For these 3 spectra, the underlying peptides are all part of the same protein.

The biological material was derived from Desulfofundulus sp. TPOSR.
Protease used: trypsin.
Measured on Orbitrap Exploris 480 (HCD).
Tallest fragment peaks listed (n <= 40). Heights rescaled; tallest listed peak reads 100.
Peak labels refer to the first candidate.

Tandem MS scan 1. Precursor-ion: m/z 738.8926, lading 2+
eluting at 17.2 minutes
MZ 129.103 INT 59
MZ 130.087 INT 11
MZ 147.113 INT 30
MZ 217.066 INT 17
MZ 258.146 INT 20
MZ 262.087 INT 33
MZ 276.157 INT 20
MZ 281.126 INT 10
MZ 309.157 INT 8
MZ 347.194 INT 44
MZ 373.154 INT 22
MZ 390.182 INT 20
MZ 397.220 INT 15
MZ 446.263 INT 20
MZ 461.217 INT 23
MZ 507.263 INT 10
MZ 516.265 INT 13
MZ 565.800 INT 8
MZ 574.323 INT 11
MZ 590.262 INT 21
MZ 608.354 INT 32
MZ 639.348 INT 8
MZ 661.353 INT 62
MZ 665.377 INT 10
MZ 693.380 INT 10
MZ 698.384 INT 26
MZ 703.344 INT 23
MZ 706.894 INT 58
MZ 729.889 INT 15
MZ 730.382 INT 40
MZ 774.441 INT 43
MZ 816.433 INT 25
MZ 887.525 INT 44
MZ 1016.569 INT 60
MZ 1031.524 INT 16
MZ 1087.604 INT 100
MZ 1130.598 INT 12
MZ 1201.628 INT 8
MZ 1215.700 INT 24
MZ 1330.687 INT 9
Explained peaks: {"147.113": "y1", "276.157": "y2", "347.194": "y3", "446.263": "y4", "574.323": "y5", "661.353": "y6", "774.441": "y7", "887.525": "y8", "1016.569": "y9", "1087.604": "y10", "1215.700": "y11", "608.354": "y11²⁺", "665.377": "y12²⁺", "262.087": "b2", "390.182": "b3", "461.217": "b4", "590.262": "b5", "703.344": "b6", "816.433": "b7", "1031.524": "b9", "516.265": "b9²⁺", "1130.598": "b10", "565.800": "b10²⁺", "1201.628": "b11", "1330.687": "b12", "129.103": "y1-H2O", "130.087": "y1-NH3", "258.146": "y2-H2O", "373.154": "b3-NH3", "397.220": "b4-CH4SO", "639.348": "b6-CH4SO", "507.263": "b9-H2O²⁺", "706.894": "precursor-CH4SO²⁺", "729.889": "precursor-H2O²⁺", "730.382": "precursor-NH3²⁺"}
Rank 1: M(ox)NKAELISQVAEK, probability 0.99

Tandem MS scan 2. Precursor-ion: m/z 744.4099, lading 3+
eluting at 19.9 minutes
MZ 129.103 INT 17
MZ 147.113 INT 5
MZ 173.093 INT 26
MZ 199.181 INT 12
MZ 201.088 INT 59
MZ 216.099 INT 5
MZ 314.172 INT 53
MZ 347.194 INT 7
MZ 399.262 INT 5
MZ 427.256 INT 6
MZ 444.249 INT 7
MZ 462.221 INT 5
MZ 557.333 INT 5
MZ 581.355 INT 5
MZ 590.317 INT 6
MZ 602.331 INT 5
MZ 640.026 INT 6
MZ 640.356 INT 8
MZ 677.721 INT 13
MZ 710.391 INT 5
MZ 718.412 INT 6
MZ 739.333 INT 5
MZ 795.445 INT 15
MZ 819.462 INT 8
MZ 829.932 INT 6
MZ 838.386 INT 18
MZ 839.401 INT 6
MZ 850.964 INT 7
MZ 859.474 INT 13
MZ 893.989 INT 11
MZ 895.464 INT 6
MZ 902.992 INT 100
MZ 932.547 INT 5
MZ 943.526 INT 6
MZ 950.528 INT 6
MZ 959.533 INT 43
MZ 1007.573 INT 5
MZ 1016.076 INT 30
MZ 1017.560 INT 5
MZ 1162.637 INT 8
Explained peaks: {"147.113": "y1", "347.194": "y3", "462.221": "y4", "590.317": "y5", "718.412": "y6", "819.462": "y7", "932.547": "y8", "1162.637": "y10", "710.391": "y12²⁺", "795.445": "y14²⁺", "859.474": "y15²⁺", "902.992": "y16²⁺", "959.533": "y17²⁺", "640.026": "y17³⁺", "1016.076": "y18²⁺", "677.721": "y18³⁺", "201.088": "b2", "314.172": "b3", "427.256": "b4", "129.103": "y1-H2O", "850.964": "y15-NH3²⁺", "893.989": "y16-H2O²⁺", "950.528": "y17-H2O²⁺", "173.093": "a2", "399.262": "a4", "216.099": "int(SQ)", "640.356": "y17³⁺ iso1"}
Rank 1: AELISQVAEKTELTKKDAEK, probability 0.99

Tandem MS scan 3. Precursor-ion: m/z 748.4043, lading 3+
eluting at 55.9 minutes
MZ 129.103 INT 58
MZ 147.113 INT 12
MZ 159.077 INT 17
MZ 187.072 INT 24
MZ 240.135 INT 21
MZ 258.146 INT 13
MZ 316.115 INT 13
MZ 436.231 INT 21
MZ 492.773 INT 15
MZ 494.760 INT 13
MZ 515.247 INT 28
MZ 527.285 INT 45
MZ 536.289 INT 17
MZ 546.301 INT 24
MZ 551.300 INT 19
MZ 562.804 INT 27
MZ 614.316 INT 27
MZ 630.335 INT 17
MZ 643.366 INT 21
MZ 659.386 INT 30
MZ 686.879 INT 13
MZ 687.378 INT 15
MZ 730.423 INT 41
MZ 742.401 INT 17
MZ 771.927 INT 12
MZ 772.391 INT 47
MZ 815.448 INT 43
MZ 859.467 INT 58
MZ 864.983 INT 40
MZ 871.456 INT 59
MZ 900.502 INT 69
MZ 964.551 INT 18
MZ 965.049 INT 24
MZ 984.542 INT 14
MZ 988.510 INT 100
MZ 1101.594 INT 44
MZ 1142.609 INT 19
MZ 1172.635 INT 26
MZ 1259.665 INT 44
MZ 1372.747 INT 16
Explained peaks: {"147.113": "y1", "546.301": "y5", "659.386": "y6", "730.423": "y7", "859.467": "y8", "988.510": "y9", "494.760": "y9²⁺", "1101.594": "y10", "551.300": "y10²⁺", "1172.635": "y11", "1259.665": "y12", "630.335": "y12²⁺", "1372.747": "y13", "686.879": "y13²⁺", "771.927": "y15²⁺", "815.448": "y16²⁺", "864.983": "y17²⁺", "900.502": "y18²⁺", "964.551": "y19²⁺", "643.366": "y19³⁺", "187.072": "b2", "316.115": "b3", "515.247": "b5", "614.316": "b6", "772.391": "b8", "871.456": "b9", "436.231": "b9²⁺", "984.542": "b10", "492.773": "b10²⁺", "536.289": "b11²⁺", "1142.609": "b12", "129.103": "y1-H2O", "527.285": "b11-H2O²⁺", "562.804": "b12-H2O²⁺", "159.077": "a2", "742.401": "precursor-H2O³⁺", "240.135": "int(EK-H2O)", "258.146": "int(EK)", "687.378": "y13²⁺ iso1", "965.049": "y19²⁺ iso1"}
Rank 1: DAEKAVSAVLSAIEEALARGDK, probability 0.99

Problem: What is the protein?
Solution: DNA-binding protein HU-beta (SAMN02745219_01013, A0A1M6DV52, Desulfofundulus thermosubterraneus).

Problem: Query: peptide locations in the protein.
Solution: MNKAELISQVAEK (1-13), AELISQVAEKTELTKKDAEK (4-23), DAEKAVSAVLSAIEEALARGDK (20-41).

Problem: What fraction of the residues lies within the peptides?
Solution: 45% (41 of 92 residues).